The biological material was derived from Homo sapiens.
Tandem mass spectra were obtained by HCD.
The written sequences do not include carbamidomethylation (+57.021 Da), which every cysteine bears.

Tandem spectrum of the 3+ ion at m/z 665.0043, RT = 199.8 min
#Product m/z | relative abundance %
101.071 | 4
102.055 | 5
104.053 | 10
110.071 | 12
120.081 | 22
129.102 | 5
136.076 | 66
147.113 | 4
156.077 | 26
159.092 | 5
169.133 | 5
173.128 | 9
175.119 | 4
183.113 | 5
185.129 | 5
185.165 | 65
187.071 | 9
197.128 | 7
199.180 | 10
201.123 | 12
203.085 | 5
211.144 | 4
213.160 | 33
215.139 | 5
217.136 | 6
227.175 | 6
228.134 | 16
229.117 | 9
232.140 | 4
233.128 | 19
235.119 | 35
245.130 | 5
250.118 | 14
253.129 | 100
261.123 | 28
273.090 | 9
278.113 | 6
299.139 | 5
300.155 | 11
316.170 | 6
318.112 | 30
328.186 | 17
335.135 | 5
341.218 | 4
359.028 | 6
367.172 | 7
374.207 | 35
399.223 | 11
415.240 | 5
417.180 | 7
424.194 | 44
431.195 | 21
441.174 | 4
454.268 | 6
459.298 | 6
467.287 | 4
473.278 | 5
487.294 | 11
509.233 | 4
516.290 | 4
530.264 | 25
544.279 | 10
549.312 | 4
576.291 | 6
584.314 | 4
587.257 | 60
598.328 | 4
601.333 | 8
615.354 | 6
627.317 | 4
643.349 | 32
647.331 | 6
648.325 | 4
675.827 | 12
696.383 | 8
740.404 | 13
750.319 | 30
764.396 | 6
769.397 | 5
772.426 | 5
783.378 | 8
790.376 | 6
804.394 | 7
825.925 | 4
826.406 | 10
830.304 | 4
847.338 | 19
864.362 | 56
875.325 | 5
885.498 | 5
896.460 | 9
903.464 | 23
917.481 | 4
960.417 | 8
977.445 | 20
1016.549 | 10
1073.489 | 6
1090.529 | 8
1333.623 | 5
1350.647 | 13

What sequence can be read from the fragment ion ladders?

Precursor (3+) at m/z 665.0043: neutral mass 1991.991 Da.

y ions: C-terminus first, starting mass water plus a proton (19.018):
y1 156.077: +137.059 = H
y2 253.129: +97.052 = P
y3 367.172: +114.043 = N
y4 424.194: +57.022 = G
y5 587.257: +163.063 = Y
y6 750.319: +163.062 = Y
y7 864.362: +114.043 = N
y8 977.445: +113.083 = L/I
y9 1090.529: +113.084 = L/I
y11 1350.647: +260.118 = tentatively L/I + M(+15.99), or P + Y, order unknown
Between the last y ion and the whole peptide (MH+): 642.35 = a gap, left open

The b series goes from the N-terminus, and its starting value is a proton (1.007):
b2 213.160: +212.153 = tentatively L/I + V, order unknown
b3 328.186: +115.026 = D
b4 399.223: +71.037 = A
b5 530.264: +131.041 = M
b6 643.349: +113.085 = L/I
b7 740.404: +97.055 = P
b8 903.464: +163.060 = Y
b9 1016.549: +113.085 = L/I

That gives [212.153]DAMLPYLLNYYGNPH; these steps do not settle the rest. L is written for L/I.

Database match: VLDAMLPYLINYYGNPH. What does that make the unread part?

212.153: VL, 212.152 by calculation
Peptide mass: 1991.982 Da (calculated).

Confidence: firm
Labelled peaks: {"156.08": "y(1)", "253.13": "y(2)", "367.17": "y(3)", "424.19": "y(4)", "587.26": "y(5)", "750.32": "y(6)", "864.36": "y(7)", "977.45": "y(8)", "1090.53": "y(9)", "1350.65": "y(11)", "675.83": "y(11)^2", "213.16": "b(2)", "328.19": "b(3)", "399.22": "b(4)", "530.26": "b(5)", "643.35": "b(6)", "740.40": "b(7)", "903.46": "b(8)", "1016.55": "b(9)", "235.12": "y(2)-H2O", "847.34": "y(7)-NH3", "960.42": "y(8)-NH3", "1333.62": "y(11)-NH3", "185.17": "a(2)", "615.35": "a(6)", "187.07": "internal DA", "199.18": "internal LI-CO", "201.12": "internal LD-CO", "203.09": "internal AM", "211.14": "internal LP", "217.14": "internal ML-CO", "227.18": "internal LI", "228.13": "internal IN", "229.12": "internal LD", "233.13": "internal PY-CO", "245.13": "internal ML", "250.12": "internal NY-CO", "261.12": "internal PY", "278.11": "internal NY", "300.16": "internal LDA", "316.17": "internal AML", "318.11": "internal DAM", "335.14": "internal YGN", "341.22": "internal LIN", "374.21": "internal LPY", "431.20": "internal LDAM", "441.17": "internal NYY", "487.29": "internal LPYL", "601.33": "internal PYLIN", "764.40": "internal PYLINY", "104.05": "imm M", "110.07": "imm H", "136.08": "imm Y"}